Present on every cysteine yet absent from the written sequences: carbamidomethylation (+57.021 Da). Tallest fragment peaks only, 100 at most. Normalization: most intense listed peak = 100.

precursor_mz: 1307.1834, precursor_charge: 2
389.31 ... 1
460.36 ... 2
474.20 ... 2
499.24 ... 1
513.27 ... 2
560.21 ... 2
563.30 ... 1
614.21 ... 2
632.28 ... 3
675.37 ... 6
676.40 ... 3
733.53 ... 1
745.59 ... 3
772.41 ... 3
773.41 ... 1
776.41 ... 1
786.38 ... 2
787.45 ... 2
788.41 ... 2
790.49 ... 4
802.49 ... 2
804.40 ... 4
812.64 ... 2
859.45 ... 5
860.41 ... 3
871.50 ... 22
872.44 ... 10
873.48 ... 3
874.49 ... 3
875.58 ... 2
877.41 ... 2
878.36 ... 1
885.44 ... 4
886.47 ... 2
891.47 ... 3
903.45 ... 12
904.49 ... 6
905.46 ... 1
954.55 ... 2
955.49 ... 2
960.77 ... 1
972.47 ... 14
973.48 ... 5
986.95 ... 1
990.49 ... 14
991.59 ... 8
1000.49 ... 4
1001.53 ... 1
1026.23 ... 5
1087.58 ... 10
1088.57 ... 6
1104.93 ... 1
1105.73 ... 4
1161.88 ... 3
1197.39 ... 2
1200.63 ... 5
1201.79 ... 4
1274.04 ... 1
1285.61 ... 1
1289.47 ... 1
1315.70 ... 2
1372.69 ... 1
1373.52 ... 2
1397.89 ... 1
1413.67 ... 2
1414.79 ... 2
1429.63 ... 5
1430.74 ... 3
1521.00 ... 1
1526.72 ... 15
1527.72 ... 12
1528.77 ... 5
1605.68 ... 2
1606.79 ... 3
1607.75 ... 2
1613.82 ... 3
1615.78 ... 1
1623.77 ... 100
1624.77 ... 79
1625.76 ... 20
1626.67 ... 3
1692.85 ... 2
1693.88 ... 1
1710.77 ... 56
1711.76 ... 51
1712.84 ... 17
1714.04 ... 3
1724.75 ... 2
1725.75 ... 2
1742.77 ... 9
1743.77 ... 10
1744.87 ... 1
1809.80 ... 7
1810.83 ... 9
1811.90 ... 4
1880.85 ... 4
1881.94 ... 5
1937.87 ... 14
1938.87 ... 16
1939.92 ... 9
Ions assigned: 675.37 -> y6 | 786.38 -> b9-H2O | 804.40 -> b9 | 871.50 -> y8 | 872.44 -> y8 13C | 885.44 -> b10-H2O | 886.47 -> b10-H2O 13C | 903.45 -> b10 | 904.49 -> b10 13C | 972.47 -> b11-H2O | 990.49 -> b11 | 991.59 -> b11 13C | 1000.49 -> y9 | 1001.53 -> y9 13C | 1026.23 -> y21^2 | 1087.58 -> y10 or b12 | 1200.63 -> y11 | 1201.79 -> y11 13C | 1413.67 -> b16 | 1429.63 -> y14 | 1430.74 -> y14 13C | 1526.72 -> y15 or b17 | 1606.79 -> y16-NH3 | 1607.75 -> y16-NH3 13C | 1613.82 -> b18 | 1623.77 -> y16 | 1624.77 -> y16 13C | 1710.77 -> y17 | 1711.76 -> y17 13C | 1724.75 -> b19-H2O | 1725.75 -> b19-H2O 13C | 1742.77 -> b19 | 1743.77 -> b19 13C | 1809.80 -> y18 | 1810.83 -> y18 13C | 1880.85 -> y19 | 1881.94 -> y19 13C | 1937.87 -> y20
Call: YGAISAIGAVSPPGGDISEPVSQATLR
Assignment confidence: 99%
Alternatives: nothing close
Calculated monoisotopic mass: 2612.3446 Da
Error: +2.9 ppm
Explained intensity: 72%
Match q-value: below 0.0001
Observed mass: 2612.352 Da
Stretches of unproven order: Y1-A6, G14-D16, I17-S18, P20-V21, S22-R27

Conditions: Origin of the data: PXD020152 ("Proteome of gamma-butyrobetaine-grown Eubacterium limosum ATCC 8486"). Organism(s): Eubacterium limosum. Sample conditions: strain: ATCC 8486; genome: CP019962.1; material: cells; treatment: gamma-butyrobetaine as growth substrate; dose: 50 mM; medium: defined anaerobic low salt medium. Enzyme: trypsin. Instrument = Orbitrap Fusion. Fragment masses are of low resolution, good to about 0.5 m/z.